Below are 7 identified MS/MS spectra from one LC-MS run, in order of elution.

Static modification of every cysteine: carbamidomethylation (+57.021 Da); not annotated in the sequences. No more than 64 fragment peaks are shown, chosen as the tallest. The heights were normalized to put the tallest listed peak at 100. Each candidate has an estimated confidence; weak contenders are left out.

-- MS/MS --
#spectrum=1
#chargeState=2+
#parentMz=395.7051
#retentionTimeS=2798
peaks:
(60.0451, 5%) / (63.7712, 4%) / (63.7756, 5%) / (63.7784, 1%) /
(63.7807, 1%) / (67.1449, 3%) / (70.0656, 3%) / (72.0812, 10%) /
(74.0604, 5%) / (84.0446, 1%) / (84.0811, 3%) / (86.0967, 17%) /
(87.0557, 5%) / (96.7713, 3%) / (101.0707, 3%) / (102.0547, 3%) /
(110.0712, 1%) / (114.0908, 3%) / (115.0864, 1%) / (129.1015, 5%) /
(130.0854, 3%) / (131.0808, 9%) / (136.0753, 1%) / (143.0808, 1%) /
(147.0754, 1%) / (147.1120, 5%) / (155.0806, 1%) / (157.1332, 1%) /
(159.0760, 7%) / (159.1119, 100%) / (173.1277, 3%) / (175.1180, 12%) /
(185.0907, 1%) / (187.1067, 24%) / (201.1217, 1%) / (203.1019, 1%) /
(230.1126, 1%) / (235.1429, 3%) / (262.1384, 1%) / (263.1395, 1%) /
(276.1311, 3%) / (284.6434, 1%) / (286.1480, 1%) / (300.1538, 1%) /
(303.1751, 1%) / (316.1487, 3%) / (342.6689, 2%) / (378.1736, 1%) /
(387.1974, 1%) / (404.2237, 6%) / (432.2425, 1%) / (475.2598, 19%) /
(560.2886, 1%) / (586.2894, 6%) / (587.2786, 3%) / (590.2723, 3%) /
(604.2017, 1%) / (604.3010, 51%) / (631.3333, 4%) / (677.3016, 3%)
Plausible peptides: {"SVEATQR": "confident, 99%"}
Formula: C31H55N11O13
Order taken from the database: S1-V2
Annotation: 159.11 is a2+; 604.30 is y5+; 187.11 is b2+; 475.26 is y4+; 175.12 is y1+; 72.08 is immonium V; 404.22 is y3+; 586.29 is y5-H2O+; 60.05 is a1+; 74.06 is immonium T; 102.05 is immonium E; 101.07 is immonium Q; 587.28 is y5-NH3+; 316.15 is b3+; 300.15 is int VEA; 230.11 is int TQ; 286.15 is y2-NH3+; 303.18 is y2+; 84.04 is immonium E-H2O

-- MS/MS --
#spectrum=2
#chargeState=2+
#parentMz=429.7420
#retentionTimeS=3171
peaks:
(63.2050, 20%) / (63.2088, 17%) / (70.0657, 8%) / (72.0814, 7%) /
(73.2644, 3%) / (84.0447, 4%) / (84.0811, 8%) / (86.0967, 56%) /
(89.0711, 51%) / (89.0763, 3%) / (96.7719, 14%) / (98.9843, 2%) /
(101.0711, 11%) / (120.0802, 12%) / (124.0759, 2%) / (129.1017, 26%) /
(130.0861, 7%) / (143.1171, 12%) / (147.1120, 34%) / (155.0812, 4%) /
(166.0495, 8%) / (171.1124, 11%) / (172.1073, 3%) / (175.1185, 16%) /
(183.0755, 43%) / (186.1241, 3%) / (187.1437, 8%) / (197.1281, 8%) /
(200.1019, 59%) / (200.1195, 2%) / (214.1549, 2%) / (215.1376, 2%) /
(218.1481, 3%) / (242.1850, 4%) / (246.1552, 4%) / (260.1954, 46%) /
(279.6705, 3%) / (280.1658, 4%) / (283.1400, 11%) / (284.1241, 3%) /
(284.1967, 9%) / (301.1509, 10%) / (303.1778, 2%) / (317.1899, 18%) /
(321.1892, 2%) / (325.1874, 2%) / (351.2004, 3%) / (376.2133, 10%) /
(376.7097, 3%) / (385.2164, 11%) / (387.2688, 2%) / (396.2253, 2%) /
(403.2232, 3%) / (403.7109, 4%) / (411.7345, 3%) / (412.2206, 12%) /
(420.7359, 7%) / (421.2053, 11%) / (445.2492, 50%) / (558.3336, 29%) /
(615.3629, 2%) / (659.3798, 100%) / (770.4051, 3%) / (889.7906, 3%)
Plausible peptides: {"AQTIQAAR": "confident, 99%"}
Formula: C35H63N13O12
Order taken from the database: A1-Q2
Annotation: 659.38 is y6+; 200.10 is b2+; 86.10 is immonium L/I; 445.25 is y4+; 183.08 is b2-NH3+; 558.33 is y5+; 317.19 is y3+; 175.12 is y1+; 385.22 is y7-H2O++; 283.14 is b3-H2O+; 101.07 is immonium Q; 301.15 is b3+; 197.13 is int TI-H2O; 187.14 is int TI-CO; 420.74 is p-H2O++; 84.04 is immonium Q-NH3; 246.16 is y2+; 770.41 is y7-NH3+; 284.12 is b3-NH3+; 172.11 is a2+; 279.67 is y5++; 321.19 is y6-H2O++; 215.14 is int TI; 396.23 is b4-H2O+

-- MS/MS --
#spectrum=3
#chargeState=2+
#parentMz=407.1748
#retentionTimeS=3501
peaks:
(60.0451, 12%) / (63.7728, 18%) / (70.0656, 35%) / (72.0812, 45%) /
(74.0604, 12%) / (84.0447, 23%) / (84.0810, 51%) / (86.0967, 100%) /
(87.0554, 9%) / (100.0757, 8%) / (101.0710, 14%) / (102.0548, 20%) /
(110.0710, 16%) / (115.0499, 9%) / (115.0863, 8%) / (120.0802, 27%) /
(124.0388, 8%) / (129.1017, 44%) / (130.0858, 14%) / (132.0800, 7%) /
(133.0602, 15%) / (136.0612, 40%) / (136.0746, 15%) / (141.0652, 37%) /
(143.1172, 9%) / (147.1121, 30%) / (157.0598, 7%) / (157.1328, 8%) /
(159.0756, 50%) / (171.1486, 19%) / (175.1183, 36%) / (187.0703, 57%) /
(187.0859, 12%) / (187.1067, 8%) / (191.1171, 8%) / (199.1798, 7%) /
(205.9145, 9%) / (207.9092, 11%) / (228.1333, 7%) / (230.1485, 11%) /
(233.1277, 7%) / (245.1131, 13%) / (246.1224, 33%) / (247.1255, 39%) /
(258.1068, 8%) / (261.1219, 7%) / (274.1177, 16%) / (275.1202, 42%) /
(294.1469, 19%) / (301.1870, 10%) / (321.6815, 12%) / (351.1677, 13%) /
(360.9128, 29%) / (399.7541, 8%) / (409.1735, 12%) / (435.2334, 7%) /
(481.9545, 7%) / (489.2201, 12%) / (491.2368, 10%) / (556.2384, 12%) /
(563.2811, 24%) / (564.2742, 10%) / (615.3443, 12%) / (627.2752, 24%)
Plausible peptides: {"GEAFDM[Oxidation]K": "confident, 99%"}
Formula: C34H52N8O13S
Order taken from the database: G1-E2
Annotation: 187.07 is b2+; 84.08 is immonium K-NH3; 159.08 is a2+; 129.10 is y1-H2O+; 147.11 is y1+; 120.08 is immonium F; 627.28 is y5+; 563.28 is y5-CH4SO+; 84.04 is immonium E-H2O; 102.05 is immonium E; 294.15 is y2+; 130.09 is y1-NH3+; 409.17 is y3+; 556.24 is y4+; 230.15 is y2-CH4SO+; 258.11 is b3+

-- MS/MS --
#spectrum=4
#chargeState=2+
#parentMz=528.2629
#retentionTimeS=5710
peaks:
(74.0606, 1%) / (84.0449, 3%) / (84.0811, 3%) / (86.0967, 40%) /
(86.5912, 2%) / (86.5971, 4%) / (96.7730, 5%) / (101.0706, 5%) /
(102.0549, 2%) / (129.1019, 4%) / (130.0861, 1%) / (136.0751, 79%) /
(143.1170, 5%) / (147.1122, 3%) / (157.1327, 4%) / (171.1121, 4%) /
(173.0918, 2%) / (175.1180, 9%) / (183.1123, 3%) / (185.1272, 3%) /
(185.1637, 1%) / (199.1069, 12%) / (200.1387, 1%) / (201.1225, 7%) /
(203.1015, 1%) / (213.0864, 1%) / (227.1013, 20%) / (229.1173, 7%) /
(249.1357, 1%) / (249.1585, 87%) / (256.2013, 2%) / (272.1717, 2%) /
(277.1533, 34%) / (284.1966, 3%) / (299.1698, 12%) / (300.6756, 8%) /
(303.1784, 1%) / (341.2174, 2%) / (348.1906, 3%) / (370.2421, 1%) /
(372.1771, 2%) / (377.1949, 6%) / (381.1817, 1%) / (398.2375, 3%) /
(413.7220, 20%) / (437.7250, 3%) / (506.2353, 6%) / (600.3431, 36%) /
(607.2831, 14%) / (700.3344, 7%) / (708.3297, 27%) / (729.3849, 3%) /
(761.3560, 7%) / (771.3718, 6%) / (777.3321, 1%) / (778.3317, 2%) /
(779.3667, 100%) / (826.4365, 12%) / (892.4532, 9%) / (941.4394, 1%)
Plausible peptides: {"YLATTEAMR": "confident, 99%"}
Formula: C45H74N12O15S
Order taken from the database: A7-M8
Annotation: 779.37 is y7+; 249.16 is a2+; 136.08 is immonium Y; 86.10 is immonium L/I; 277.15 is b2+; 708.33 is y6+; 607.28 is y5+; 892.45 is y8+; 175.12 is y1+; 761.36 is y7-H2O+; 506.24 is y4+; 377.19 is y3+; 157.13 is int LA-CO; 185.13 is int LA; 348.19 is b3+; 437.73 is y8-H2O++; 84.04 is immonium E-H2O; 173.09 is int AT; 102.05 is immonium E; 74.06 is immonium T; 203.10 is int TT; 381.18 is y7-H2O++

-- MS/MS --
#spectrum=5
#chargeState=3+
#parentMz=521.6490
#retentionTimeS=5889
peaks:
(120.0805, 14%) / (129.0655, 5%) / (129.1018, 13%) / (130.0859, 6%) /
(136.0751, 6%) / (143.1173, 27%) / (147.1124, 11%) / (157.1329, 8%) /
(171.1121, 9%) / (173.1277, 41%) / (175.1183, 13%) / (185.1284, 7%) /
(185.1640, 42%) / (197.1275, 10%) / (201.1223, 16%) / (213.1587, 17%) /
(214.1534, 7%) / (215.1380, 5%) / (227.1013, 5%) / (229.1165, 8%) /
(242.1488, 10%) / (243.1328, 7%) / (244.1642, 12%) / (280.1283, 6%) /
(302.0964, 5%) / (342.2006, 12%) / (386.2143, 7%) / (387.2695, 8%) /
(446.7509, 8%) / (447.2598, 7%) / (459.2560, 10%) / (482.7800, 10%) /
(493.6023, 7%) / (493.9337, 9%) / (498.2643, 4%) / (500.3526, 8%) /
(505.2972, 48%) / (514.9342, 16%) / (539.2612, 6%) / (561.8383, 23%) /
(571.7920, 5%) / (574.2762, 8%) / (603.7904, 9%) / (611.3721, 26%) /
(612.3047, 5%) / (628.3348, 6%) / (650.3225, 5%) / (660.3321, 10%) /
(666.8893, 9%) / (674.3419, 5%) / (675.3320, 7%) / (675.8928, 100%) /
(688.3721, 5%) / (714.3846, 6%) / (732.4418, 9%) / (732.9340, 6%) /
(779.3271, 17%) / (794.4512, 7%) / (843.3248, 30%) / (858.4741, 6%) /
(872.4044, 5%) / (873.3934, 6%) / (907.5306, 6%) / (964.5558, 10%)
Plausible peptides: {"VIEVLPATKPSRPR": "fairly confident, 90%"}
Formula: C70H123N21O19
Order taken from the database: P6-P13
Annotation: 675.89 is y12++; 505.30 is y9++; 185.16 is a2+; 611.37 is y11++; 561.84 is y10++; 213.16 is b2+; 175.12 is y1+; 342.20 is b3+; 666.89 is y12-H2O++; 732.44 is y13++

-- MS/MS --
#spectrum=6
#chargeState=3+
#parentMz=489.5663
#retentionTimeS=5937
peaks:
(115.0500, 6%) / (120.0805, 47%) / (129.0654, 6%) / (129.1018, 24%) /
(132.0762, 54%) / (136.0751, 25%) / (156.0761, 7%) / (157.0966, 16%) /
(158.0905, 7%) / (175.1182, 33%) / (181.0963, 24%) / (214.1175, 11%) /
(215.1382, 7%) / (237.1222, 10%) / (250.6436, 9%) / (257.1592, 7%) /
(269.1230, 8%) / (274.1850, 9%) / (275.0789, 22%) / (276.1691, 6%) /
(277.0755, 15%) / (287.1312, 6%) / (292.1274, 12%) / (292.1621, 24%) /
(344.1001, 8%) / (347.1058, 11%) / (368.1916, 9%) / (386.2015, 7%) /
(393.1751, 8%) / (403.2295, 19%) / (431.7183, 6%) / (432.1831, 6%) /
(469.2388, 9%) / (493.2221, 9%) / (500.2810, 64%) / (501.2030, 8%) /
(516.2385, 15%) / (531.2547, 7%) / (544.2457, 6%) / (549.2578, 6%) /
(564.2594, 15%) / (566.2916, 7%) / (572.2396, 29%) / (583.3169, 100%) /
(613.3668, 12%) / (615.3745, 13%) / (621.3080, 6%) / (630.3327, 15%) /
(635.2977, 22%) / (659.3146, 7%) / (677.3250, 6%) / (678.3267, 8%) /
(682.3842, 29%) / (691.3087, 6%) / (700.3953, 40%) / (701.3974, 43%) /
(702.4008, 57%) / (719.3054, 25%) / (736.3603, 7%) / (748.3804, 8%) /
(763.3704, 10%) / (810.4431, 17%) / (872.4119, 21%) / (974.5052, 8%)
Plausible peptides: {"RDDNAFLAASDSGK": "confident, 99%"}
Formula: C60H95N19O24
Order taken from the database: R1-N4, D11-K14
Annotation: 120.08 is immonium F; 572.24 is b5+; 719.31 is b6+; 129.10 is y1-H2O+; 635.30 is y7+; 564.26 is y6+; 493.22 is y5+; 748.38 is y8+; 501.20 is b4+; 531.25 is b10++; 544.25 is a5+; 691.31 is a6+

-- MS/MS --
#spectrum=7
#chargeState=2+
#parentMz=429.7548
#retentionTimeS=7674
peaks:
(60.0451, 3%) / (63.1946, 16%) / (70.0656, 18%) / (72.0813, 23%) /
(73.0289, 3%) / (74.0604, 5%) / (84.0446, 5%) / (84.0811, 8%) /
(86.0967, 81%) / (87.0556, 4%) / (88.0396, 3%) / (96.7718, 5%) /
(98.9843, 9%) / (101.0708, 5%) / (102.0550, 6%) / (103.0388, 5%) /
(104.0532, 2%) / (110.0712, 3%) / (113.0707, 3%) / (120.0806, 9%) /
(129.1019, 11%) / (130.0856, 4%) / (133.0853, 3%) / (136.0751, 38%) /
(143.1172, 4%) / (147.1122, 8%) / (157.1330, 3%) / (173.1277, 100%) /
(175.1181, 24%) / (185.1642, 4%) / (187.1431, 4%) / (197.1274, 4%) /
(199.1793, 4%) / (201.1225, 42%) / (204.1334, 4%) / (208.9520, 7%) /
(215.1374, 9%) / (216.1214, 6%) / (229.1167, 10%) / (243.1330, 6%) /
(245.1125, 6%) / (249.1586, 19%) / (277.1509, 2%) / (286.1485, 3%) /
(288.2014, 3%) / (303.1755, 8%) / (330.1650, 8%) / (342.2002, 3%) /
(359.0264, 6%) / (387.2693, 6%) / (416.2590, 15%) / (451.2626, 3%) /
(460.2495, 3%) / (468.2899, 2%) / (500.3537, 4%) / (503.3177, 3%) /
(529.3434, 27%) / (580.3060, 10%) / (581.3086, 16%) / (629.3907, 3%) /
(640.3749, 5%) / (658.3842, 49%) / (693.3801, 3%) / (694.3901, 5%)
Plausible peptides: {"SLELLQR": "confident, 99%"}
Formula: C37H67N11O12
Order taken from the database: S1-L2
Annotation: 173.13 is a2+; 86.10 is immonium L/I; 658.38 is y5+; 201.12 is b2+; 529.34 is y4+; 175.12 is y1+; 416.26 is y3+; 215.14 is int LE-CO; 303.18 is y2+; 330.17 is b3+; 102.06 is immonium E; 243.13 is int LE; 640.37 is y5-H2O+; 101.07 is immonium Q; 84.04 is immonium E-H2O; 286.15 is y2-NH3+; 60.05 is a1+

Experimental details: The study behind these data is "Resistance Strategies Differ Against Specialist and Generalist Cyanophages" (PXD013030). The sample: organism: Synechococcus; treatment: cyanophage infection. Proteins were cut into peptides with trypsin. Note that the data were acquired on Q Exactive with HCD fragmentation.